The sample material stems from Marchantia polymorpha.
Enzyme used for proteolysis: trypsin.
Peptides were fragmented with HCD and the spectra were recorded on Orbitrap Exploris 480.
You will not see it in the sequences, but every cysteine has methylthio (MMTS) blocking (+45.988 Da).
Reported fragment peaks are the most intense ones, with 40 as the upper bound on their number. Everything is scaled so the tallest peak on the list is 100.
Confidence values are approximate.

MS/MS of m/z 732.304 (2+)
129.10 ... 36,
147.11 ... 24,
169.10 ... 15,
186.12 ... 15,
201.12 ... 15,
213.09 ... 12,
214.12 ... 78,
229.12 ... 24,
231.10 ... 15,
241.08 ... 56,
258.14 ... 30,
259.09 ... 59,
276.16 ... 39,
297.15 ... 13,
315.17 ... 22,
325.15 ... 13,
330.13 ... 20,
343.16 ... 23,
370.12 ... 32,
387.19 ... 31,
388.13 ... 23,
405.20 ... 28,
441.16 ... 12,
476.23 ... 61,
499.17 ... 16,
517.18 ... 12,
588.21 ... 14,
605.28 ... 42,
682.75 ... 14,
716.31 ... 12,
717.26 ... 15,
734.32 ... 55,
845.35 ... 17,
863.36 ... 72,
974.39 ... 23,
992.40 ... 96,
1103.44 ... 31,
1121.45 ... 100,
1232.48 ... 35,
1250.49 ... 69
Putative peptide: GGVEEEEEEAEEK, probability 99%
PTMs: none
Formula: C58H90N14O30
Calculated monoisotopic mass: 1462.5947 Da
Explained intensity: 92%
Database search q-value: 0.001
Neutral mass: 1462.593 Da
Stretches of unproven order: G1-V3
Fragment assignments: {"y1": 147.11, "y2": 276.16, "y3": 405.20, "y4": 476.23, "y5": 605.28, "y6": 734.32, "y7": 863.36, "y8": 992.40, "y9": 1121.45, "y10": 1250.49, "b3": 214.12, "b4": 343.16, "y1-H2O": 129.10, "y2-H2O": 258.14, "y3-H2O": 387.19, "y6-H2O": 716.31, "y7-H2O": 845.35, "y8-H2O": 974.39, "y9-H2O": 1103.44, "y10-H2O": 1232.48, "b4-H2O": 325.15, "a3": 186.12, "a4": 315.17, "VE-CO internal": 201.12, "VE internal": 229.12, "EE-CO internal": 231.10, "EE-H2O internal": 241.08, "EE internal": 259.09, "EEA internal": 330.13, "EEE-H2O internal": 370.12, "EEE internal": 388.13, "EEEE internal": 517.18}